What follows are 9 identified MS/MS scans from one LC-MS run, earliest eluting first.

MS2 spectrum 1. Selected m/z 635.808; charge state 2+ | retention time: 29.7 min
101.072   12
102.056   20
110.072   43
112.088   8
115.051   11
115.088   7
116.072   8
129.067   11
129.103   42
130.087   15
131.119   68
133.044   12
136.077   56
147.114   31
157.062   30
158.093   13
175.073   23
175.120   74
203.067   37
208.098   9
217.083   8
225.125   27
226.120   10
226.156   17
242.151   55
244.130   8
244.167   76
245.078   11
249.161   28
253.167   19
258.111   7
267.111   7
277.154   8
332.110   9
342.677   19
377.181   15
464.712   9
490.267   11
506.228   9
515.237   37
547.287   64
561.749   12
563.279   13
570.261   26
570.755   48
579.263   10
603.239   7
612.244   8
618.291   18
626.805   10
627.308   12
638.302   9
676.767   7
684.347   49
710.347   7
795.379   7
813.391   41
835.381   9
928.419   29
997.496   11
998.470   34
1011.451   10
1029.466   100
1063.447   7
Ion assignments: Imm-Q 101.072 | Imm-E 102.056 | Imm-H 110.072 | Imm-R-NH3 112.088 | y1-NH3 158.093 | internal SD-CO 175.073 | y1 175.120 | internal SD 203.067 | internal TD 217.083 | b2-NH3 225.125 | b2 242.151 | internal DE 245.078 | internal EH 267.111 | y6++ 342.677 | y3 377.181 | y8++ 464.712 | y4 490.267 | y9-H2O++ 506.228 | y9++ 515.237 | y5 547.287 | y10-H2O++ 570.261 | y10-NH3++ 570.755 | y10++ 579.263 | p-H2O++ 626.805 | p-H2O++ isotope 627.308 | y6 684.347 | y7-H2O 795.379 | y7 813.391 | y8 928.419 | y9-H2O 1011.451 | y9 1029.466
Plausible peptides:
  LQTDEHGLSDR [99%]
PTMs: none
Organism: Candida albicans
Measured neutral mass: 1269.601 Da

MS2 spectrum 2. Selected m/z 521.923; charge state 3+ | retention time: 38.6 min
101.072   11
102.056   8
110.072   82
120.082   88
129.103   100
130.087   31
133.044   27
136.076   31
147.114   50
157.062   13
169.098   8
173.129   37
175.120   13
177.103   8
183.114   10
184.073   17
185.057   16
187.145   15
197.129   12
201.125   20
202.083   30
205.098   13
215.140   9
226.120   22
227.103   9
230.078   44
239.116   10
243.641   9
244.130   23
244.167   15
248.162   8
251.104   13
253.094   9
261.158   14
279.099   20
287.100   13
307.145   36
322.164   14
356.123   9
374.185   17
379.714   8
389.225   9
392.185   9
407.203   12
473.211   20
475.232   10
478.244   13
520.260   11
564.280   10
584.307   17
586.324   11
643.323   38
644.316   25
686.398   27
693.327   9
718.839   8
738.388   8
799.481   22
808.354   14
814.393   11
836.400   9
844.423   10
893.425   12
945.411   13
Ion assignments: Imm-E 102.056 | Imm-H 110.072 | y1-H2O 129.103 | y1-NH3 130.087 | Imm-C(cam) 133.044 | Imm-Y 136.076 | y1 147.114 | b2-H2O 226.120 | b2-NH3 227.103 | b2 244.130 | y2 307.145 | internal DYL 392.185 | y8++ 473.211 | y5 564.280 | y6 693.327 | y7 808.354 | y8 945.411
Plausible peptides:
  KDYLVHDEGSIC(cam)K [99%]
PTMs: carbamidomethylation on C12
Organism: Candida albicans
Measured neutral mass: 1562.747 Da

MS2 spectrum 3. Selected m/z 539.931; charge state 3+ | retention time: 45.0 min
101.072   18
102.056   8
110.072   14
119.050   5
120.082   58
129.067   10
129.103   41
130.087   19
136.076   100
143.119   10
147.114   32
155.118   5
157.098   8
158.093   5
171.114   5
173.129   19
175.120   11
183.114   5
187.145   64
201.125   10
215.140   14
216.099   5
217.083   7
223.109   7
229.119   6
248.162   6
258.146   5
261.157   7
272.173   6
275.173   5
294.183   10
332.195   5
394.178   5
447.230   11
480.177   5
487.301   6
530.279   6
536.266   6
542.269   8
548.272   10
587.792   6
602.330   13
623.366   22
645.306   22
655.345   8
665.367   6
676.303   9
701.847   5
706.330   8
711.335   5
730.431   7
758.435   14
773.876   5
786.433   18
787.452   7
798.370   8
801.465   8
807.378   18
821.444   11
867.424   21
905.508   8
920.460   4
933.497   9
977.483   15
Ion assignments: a2 101.072 | Imm-E 102.056 | b2 129.067 | y1-NH3 158.093 | y1 175.120 | b3 216.099 | y4 487.301 | y9++ 530.279 | y10++ 587.792 | y5 602.330 | y11++ 645.306 | y12++ 701.847 | y6 730.431 | y14++ 773.876 | y7 801.465
Plausible peptides:
  AGSIDDEEAKDVVNR [90%]
PTMs: none
Organism: Candida albicans
Measured neutral mass: 1616.771 Da
Looks chimeric with: VGLTDDEVTK, charge 2, m/z 538.78; its peaks: y1 147.114 | b2 157.098 | y2 248.162 | y6 706.330 | y7 807.378 | y8 920.460 | y9 977.483

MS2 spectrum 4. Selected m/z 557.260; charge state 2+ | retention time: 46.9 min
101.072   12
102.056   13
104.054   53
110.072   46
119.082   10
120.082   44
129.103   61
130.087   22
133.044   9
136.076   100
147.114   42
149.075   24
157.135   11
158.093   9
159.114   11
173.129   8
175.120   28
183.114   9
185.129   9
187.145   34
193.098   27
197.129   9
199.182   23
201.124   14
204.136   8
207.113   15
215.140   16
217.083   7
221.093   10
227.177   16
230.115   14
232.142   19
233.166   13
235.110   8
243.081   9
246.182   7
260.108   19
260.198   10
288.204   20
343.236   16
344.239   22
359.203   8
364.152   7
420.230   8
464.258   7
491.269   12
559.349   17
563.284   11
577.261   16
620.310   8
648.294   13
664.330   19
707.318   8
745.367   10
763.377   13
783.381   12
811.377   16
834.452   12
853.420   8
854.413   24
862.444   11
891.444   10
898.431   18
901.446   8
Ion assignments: Imm-Q 101.072 | Imm-E 102.056 | Imm-M 104.054 | y1-H2O 129.103 | y1-NH3 130.087 | Imm-C(cam) 133.044 | Imm-Y 136.076 | y1 147.114 | b2-NH3 243.081 | b2 260.108 | y2 260.198 | internal AYE 364.152 | y3 420.230 | y4 491.269 | y5 620.310 | y6 783.381 | y7 854.413
Plausible peptides:
  MQAYEAC(cam)LK [99%]
PTMs: carbamidomethylation on C7
Organism: Candida albicans
Measured neutral mass: 1112.505 Da

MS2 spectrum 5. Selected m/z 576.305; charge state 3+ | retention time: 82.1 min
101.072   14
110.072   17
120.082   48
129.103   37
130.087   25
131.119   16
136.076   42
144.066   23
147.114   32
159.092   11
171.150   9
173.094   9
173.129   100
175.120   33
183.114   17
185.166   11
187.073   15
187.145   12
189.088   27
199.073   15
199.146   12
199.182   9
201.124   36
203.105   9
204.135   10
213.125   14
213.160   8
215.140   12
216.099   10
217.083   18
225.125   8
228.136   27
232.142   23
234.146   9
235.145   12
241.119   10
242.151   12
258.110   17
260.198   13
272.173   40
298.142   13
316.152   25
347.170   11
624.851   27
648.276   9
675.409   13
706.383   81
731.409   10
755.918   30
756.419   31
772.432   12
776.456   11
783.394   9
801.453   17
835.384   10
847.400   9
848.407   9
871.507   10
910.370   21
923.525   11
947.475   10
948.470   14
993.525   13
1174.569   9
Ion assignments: Imm-Q 101.072 | Imm-Y 136.076 | y1 175.120 | a2 189.088 | b2-H2O 199.073 | b2 217.083 | b3-H2O 298.142 | b3 316.152 | y10++ 624.851 | y11++ 706.383 | y12++ 755.918 | y12++ isotope 756.419 | y8 993.525
Plausible peptides:
  DTVYVRPQSYIVMR [90%]
PTMs: none
Measured neutral mass: 1725.893 Da

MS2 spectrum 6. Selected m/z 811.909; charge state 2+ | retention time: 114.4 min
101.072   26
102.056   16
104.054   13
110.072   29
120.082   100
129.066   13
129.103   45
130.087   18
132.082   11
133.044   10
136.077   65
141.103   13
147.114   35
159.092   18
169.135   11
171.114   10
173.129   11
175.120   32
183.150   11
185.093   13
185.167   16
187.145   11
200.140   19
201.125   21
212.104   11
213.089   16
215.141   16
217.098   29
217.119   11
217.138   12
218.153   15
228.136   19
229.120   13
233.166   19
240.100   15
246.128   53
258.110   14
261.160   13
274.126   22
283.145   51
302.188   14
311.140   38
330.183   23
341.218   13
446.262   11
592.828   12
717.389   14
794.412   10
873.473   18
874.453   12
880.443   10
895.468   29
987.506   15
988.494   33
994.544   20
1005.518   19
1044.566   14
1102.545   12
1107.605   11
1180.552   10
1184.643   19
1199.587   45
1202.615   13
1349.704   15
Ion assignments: Imm-E 102.056 | Imm-F 120.082 | Imm-Y 136.077 | Imm-W 159.092 | y1 175.120 | a2 283.145 | b2 311.140 | y8 987.506 | y9 1102.545 | y10 1199.587
Plausible peptides:
  FYIPDNANWEVVR [99%]
PTMs: none
Organism: Candida albicans
Measured neutral mass: 1621.803 Da

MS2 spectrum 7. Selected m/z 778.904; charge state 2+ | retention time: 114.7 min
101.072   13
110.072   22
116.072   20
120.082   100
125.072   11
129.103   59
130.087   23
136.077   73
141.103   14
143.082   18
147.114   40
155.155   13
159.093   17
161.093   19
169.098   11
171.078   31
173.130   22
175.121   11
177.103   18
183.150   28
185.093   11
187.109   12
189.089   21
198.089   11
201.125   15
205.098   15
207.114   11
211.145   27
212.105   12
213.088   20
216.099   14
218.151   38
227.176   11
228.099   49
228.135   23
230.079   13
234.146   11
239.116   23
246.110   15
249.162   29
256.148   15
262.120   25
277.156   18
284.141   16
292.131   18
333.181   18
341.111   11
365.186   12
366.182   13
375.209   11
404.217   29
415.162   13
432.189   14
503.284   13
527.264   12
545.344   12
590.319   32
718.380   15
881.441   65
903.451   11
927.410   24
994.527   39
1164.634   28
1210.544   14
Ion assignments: Imm-Q 101.072 | Imm-F 120.082 | y1-H2O 129.103 | y1-NH3 130.087 | Imm-Y 136.077 | y1 147.114 | a2 161.093 | internal SV-H2O 169.098 | b2-H2O 171.078 | internal GF-CO 177.103 | internal SV 187.109 | b2 189.089 | internal QS-H2O 198.089 | y2-NH3 201.125 | internal GF 205.098 | internal QS 216.099 | y2 218.151 | internal LI 227.176 | b3-H2O 228.099 | b3 246.110 | internal IY-CO 249.162 | internal GFG 262.120 | internal IY 277.156 | internal YQ 292.131 | y3 333.181 | y4 404.217 | b5-H2O 432.189 | y5 503.284 | y6 590.319 | y7 718.380 | y8 881.441 | y9 994.527 | y11 1164.634
Plausible peptides:
  STGFGLIYQSVADAK [99%]
PTMs: none
Organism: Candida albicans
Measured neutral mass: 1555.793 Da

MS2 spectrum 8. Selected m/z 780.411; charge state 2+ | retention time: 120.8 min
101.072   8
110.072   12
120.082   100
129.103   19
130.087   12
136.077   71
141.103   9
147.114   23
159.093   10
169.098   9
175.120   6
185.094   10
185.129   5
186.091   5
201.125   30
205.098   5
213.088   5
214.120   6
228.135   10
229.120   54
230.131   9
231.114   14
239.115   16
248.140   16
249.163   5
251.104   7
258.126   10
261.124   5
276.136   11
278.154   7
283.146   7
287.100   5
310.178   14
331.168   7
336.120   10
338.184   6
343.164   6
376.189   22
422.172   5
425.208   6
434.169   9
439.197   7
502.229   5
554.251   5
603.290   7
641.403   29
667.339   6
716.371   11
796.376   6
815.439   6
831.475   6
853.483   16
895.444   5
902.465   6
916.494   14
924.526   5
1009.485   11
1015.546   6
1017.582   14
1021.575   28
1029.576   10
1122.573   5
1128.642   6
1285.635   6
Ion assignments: Imm-F 120.082 | y1-H2O 129.103 | y1-NH3 130.087 | Imm-Y 136.077 | internal PA-CO 141.103 | y1 147.114 | internal PA 169.098 | internal PD-CO 185.094 | a2 201.125 | internal PD 213.088 | b2 229.120 | internal YP 261.124 | b3 376.189 | y6 641.403 | y8 853.483 | y9 924.526 | y10 1021.575
Plausible peptides:
  DLFYPAPDPNGLIK [99%]
PTMs: none
Organism: Candida albicans
Measured neutral mass: 1558.807 Da
Looks chimeric with: QFYINVELEDYK, charge 2, m/z 780.88; its peaks: b2 276.136 | y2 310.178 | y3 425.208 | y4 554.251 | y5 667.339 | y6 796.376 | y7 895.444 | y8 1009.485 | y9 1122.573 | y10 1285.635

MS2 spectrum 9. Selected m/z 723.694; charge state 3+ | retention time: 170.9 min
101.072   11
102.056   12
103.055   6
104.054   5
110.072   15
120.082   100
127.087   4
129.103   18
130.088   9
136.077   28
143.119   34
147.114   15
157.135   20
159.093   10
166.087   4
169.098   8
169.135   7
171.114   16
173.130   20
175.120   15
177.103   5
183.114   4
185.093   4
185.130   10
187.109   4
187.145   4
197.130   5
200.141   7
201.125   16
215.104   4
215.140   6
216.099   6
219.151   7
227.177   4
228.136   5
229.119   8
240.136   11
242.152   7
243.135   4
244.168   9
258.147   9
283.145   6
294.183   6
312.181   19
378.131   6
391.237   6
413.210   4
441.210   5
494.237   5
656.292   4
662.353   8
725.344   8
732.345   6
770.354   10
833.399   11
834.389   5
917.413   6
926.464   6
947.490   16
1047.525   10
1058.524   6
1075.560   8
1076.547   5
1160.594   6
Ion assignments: Imm-Q 101.072 | Imm-E 102.056 | Imm-H 110.072 | Imm-F 120.082 | y1-H2O 129.103 | y1-NH3 130.088 | y1 147.114 | y2 294.183 | b4 494.237 | b6 770.354 | b7 917.413 | y8 926.464
Plausible peptides:
  HDLQFEFVNLDAGFELFK [90%]
PTMs: none
Organism: Candida albicans
Measured neutral mass: 2168.060 Da
Looks chimeric with: GISIQGEVGVDFPK, charge 2, m/z 723.39; its peaks: b2 171.114 | y2 244.168 | b3 258.147 | y3 391.237 | y6 662.353 | y9 947.490

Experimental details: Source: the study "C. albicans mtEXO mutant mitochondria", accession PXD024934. The sample was sourced from Candida albicans. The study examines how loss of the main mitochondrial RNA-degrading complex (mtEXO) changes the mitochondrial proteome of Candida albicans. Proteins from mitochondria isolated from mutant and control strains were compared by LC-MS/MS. Conditions of this sample: material: isolated mitochondria; extract: FASP trypsin digest. Enzyme used for proteolysis: trypsin. Instrument: LTQ Orbitrap Elite (fragmentation by HCD).